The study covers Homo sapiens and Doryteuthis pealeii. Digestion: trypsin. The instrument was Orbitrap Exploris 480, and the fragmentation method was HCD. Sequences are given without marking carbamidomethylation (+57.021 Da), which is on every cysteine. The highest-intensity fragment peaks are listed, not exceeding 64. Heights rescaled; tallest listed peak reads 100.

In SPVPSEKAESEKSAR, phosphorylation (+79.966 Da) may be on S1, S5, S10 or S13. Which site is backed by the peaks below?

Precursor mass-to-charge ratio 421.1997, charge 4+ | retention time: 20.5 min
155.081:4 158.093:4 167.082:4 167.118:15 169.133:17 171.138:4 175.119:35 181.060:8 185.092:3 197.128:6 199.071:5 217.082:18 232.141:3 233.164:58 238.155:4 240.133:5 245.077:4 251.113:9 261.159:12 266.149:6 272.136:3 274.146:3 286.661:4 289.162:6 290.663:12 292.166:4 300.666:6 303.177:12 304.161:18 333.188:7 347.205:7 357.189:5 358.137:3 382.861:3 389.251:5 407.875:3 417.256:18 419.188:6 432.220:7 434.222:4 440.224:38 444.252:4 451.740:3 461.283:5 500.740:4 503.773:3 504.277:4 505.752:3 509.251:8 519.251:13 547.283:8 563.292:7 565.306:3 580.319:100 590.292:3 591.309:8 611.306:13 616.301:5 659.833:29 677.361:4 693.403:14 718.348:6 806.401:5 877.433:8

Position of the modification: S1. Written out: S(+79.97)PVPSEKAESEKSAR. There is a fit between y12^3 at 440.224, y11^2 at 611.306 and y12^2 at 659.833 and S1, and none between y12^3 at 440.224, y11^2 at 611.306 and y12^2 at 659.833 and S5. S1 fits y12^3 at 440.224, y11^2 at 611.306 and y12^2 at 659.833; the alternative, S10, fails to. The evidence from y12^3 at 440.224, y11^2 at 611.306 and y12^2 at 659.833 fits S1 and not S13.

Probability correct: 0.99
What each peak is:
  158.09 y1-NH3
  167.08 b2-H3PO4
  175.12 y1
  266.15 b3-H3PO4
  286.66 y5-H2O^2
  333.19 y3
  407.88 y11^3
  440.22 y12^3
  444.25 y4-NH3
  461.28 y4
  611.31 y11^2
  659.83 y12^2
  677.36 y6
  806.40 y7
  877.43 y8